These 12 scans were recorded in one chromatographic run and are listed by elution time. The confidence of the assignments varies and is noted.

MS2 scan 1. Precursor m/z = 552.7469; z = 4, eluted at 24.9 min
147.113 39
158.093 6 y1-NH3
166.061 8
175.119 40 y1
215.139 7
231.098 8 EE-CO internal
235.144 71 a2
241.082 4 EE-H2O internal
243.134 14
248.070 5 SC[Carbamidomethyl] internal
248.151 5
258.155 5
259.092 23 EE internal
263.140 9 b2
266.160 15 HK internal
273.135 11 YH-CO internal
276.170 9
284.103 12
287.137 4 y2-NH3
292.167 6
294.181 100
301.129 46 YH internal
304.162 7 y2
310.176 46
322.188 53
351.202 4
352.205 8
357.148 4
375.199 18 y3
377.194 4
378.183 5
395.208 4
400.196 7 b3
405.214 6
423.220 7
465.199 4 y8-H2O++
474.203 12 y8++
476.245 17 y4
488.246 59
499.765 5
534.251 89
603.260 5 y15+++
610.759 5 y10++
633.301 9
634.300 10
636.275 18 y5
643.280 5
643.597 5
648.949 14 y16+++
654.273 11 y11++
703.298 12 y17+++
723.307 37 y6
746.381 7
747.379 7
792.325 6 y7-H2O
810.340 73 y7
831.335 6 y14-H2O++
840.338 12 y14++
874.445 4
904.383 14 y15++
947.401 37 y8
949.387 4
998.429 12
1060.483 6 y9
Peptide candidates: {"VYHKEENSC[Carbamidomethyl]IHSSC[Carbamidomethyl]TAER via the M+1 peak": 0.99}
Calculated monoisotopic mass: 2205.9532 Da

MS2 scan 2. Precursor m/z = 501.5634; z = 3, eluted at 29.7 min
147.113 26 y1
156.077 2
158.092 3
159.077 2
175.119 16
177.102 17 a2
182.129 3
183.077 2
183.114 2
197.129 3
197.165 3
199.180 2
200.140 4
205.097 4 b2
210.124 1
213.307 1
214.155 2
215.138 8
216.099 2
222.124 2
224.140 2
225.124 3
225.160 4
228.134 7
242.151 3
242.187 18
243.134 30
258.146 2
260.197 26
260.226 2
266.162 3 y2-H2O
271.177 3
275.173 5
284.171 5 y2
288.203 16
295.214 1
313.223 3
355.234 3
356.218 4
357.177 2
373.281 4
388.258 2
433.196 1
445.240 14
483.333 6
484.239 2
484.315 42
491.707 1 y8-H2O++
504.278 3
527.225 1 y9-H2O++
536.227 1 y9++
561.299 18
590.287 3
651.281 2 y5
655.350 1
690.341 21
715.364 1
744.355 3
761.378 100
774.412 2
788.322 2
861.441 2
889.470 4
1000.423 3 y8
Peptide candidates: {"GFQVAPDHHN[Deamidated]DHK": 0.50}

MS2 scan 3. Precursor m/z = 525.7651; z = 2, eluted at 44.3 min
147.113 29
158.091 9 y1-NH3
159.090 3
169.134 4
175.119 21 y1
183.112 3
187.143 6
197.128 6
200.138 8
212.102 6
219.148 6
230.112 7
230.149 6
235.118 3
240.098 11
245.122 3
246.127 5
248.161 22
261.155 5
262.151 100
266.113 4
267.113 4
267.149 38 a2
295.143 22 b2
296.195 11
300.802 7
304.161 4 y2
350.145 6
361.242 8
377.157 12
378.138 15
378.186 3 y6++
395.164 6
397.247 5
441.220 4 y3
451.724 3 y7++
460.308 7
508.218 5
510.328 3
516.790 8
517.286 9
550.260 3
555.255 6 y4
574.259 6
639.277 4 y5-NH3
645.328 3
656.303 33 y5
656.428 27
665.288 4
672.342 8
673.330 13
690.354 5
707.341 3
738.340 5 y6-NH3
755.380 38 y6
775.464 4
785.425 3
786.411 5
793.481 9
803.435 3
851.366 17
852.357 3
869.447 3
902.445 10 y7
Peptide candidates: {"FFVTNHER via the M+1 peak": 0.99}
Calculated monoisotopic mass: 1048.5090 Da

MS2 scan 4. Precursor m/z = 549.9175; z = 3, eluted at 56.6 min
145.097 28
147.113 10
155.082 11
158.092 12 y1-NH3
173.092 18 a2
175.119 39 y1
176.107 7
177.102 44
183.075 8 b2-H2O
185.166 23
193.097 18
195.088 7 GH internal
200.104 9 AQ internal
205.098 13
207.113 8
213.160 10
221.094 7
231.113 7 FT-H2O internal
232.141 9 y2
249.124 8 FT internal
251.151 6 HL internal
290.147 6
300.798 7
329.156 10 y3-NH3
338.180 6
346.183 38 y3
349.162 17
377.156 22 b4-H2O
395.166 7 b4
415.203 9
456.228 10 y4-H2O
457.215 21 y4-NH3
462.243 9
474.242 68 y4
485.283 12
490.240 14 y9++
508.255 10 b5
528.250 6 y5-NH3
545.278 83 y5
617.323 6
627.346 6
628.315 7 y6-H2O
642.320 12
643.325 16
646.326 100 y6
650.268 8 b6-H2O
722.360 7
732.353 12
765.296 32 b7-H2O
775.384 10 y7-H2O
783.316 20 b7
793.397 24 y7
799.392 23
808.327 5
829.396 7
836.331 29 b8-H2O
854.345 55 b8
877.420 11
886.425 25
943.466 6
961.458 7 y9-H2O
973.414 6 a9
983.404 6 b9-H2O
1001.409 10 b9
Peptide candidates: {"EAGHLC[Carbamidomethyl]DAFTAQNGR via the M+1 peak": 0.99}
Calculated monoisotopic mass: 1645.7267 Da

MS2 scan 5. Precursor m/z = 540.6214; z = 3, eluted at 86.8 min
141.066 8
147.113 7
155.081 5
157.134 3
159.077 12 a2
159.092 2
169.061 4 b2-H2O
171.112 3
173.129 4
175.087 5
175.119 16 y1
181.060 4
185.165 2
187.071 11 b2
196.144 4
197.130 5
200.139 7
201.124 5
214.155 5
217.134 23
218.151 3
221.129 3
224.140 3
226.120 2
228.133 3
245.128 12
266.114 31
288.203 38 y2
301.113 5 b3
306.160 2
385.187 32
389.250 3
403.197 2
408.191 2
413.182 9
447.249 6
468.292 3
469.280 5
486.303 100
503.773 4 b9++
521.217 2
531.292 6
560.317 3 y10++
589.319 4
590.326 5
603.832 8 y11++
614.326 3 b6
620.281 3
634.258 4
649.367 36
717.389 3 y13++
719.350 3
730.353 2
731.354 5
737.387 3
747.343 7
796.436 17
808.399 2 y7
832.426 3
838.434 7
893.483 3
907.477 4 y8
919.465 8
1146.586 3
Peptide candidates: {"GENLSLVVH[Carbamidomethyl]GPGDIR": 0.70}

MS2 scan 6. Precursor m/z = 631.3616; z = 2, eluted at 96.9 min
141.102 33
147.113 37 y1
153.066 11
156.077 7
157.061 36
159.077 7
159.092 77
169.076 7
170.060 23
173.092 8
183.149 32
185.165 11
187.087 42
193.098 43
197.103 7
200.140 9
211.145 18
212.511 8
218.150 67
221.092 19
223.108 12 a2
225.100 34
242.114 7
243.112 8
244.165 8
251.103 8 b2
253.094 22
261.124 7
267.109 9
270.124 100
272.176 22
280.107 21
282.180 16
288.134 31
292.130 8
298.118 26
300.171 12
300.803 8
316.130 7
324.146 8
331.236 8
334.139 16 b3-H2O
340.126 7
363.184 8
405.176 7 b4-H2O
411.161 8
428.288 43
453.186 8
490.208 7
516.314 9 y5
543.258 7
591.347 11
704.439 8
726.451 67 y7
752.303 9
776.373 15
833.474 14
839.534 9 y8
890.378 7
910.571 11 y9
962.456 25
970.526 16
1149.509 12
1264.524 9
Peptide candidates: {"YSTALPLAQGIK": 0.90}
Calculated monoisotopic mass: 1260.7078 Da
Mass error: +0.7 ppm

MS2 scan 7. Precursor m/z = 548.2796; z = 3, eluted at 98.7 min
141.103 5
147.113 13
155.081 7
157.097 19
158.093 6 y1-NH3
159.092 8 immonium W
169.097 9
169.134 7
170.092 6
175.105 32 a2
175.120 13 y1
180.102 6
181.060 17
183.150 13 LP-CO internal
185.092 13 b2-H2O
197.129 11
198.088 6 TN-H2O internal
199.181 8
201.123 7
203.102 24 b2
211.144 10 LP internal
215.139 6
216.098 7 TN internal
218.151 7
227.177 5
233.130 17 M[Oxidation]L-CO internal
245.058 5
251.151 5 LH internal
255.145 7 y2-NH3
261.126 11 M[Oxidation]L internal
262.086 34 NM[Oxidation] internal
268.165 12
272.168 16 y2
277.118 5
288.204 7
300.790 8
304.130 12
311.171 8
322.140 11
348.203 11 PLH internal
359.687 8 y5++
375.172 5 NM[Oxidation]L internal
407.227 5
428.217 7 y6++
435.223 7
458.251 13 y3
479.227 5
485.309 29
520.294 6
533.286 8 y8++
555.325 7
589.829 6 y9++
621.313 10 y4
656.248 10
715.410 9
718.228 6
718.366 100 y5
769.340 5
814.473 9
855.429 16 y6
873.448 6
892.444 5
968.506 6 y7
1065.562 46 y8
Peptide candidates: {"TTNM[Oxidation]LPLHPYWPR via the M+1 peak": 0.99}
Calculated monoisotopic mass: 1640.8133 Da

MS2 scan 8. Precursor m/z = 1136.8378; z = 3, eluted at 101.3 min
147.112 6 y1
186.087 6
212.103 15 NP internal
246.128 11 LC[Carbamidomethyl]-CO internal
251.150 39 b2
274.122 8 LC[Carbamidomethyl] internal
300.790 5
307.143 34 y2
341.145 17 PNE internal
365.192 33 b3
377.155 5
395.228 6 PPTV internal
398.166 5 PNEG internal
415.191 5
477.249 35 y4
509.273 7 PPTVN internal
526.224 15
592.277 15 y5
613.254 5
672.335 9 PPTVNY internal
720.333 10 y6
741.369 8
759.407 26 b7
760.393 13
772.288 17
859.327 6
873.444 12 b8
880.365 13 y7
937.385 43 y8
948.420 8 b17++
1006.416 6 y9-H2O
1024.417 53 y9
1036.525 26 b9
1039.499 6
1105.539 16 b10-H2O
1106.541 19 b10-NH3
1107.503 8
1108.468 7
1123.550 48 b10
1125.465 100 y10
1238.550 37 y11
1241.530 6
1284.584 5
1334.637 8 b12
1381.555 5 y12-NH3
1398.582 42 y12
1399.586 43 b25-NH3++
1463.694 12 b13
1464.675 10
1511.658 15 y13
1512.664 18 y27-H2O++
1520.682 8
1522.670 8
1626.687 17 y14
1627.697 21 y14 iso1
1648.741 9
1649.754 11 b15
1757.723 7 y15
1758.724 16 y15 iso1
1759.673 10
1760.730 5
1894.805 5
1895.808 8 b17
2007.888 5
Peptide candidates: {"LHNPPTVNYSPNEGQ[Deamidated]MDLC[Carbamidomethyl]ITSGC[Carbamidomethyl]QDGLC[Carbamidomethyl]K via the M+2 peak": 0.35, "LHNPPTVNYSPN[Deamidated]EGQMDLC[Carbamidomethyl]ITSGC[Carbamidomethyl]QDGLC[Carbamidomethyl]K via the M+2 peak": 0.30, "LHNPPTVNYSPNEGQMDLC[Carbamidomethyl]ITSGC[Carbamidomethyl]QDGLC[Carbamidomethyl]K via the M+3 peak": 0.20}
Deamidation and a 13C precursor both add about 1 Da.

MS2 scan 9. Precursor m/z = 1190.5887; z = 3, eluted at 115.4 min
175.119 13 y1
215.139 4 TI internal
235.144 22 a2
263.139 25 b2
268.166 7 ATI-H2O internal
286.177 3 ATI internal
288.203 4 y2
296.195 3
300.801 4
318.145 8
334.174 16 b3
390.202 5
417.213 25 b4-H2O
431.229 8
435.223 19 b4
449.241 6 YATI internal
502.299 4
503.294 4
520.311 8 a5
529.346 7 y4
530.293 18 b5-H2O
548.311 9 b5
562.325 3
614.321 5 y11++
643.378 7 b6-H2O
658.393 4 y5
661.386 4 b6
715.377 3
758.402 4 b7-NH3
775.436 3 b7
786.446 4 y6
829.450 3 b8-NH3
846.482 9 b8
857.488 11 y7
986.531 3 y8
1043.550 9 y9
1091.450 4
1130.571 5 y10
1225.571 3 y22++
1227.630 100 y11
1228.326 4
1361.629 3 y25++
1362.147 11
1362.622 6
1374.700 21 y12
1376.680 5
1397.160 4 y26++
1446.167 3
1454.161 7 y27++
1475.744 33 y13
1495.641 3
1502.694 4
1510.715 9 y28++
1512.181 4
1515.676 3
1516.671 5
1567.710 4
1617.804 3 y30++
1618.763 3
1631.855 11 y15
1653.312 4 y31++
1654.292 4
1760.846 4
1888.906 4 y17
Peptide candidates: {"VYATILNAGTNTDGC[Carbamidomethyl]KEQGVTFPSGEAQEQLIR via the M+2 peak": 0.99}
Calculated monoisotopic mass: 3566.7311 Da

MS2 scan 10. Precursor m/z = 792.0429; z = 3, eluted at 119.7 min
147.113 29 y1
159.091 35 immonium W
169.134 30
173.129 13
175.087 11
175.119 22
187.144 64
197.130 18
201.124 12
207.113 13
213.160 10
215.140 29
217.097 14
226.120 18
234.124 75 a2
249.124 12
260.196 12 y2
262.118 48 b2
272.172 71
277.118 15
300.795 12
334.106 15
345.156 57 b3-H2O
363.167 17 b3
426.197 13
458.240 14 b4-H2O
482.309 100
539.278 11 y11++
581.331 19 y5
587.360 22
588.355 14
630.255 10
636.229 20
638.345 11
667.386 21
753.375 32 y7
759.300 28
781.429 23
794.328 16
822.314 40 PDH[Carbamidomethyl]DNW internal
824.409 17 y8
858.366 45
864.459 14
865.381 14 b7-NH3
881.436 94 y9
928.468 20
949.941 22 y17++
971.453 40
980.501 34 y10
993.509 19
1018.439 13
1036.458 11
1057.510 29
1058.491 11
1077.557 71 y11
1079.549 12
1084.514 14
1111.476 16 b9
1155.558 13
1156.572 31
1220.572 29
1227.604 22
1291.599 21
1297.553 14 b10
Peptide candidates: {"NFTIPDH[Carbamidomethyl]DNWPVGAGDSSFIK": 0.65}

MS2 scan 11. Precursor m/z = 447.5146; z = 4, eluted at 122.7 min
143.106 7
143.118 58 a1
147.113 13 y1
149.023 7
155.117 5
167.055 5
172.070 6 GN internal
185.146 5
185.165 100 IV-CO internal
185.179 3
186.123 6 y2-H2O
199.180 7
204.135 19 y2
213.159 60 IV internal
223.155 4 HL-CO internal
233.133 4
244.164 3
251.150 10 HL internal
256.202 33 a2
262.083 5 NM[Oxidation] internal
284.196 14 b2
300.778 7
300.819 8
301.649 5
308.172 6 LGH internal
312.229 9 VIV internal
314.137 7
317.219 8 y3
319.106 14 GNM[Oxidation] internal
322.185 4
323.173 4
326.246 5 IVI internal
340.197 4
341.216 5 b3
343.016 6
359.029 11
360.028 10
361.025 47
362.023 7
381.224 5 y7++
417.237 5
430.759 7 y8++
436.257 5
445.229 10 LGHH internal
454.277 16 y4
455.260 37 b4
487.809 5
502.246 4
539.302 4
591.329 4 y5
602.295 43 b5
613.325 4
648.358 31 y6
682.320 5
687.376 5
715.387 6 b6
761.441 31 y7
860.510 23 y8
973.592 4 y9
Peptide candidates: {"[Carbamidomethyl]-LLGNM[Oxidation]IVIVLGHHLGK": 0.75}

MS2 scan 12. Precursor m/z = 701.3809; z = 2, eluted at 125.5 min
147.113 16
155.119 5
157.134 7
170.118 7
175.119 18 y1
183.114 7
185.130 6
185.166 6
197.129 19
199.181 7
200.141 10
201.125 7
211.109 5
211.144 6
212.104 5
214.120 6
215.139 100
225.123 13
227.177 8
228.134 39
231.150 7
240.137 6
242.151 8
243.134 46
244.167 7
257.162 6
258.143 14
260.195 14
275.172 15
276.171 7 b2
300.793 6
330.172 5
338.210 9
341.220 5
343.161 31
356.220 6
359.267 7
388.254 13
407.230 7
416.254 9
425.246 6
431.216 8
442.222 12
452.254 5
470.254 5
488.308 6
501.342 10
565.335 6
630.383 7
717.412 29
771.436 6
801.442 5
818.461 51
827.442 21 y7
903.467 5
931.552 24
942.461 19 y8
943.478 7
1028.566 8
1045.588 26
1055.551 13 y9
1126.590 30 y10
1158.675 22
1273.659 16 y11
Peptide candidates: {"KFALDGFFSTIR": 0.90}
Calculated monoisotopic mass: 1400.7452 Da
Mass error: +1.4 ppm

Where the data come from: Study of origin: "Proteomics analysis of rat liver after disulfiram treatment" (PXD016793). Sample from Rattus norvegicus. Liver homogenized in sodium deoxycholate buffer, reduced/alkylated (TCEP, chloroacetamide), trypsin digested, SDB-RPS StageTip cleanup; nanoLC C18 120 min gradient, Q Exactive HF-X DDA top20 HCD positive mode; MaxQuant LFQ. Conditions of this sample: strain: Sprague-Dawley; material: liver; treatment: disulfiram; dose: 100 mg/kg body weight; medium: standard diet; time: 12 weeks. Cleavage enzyme: trypsin. Fragmentation technique: HCD.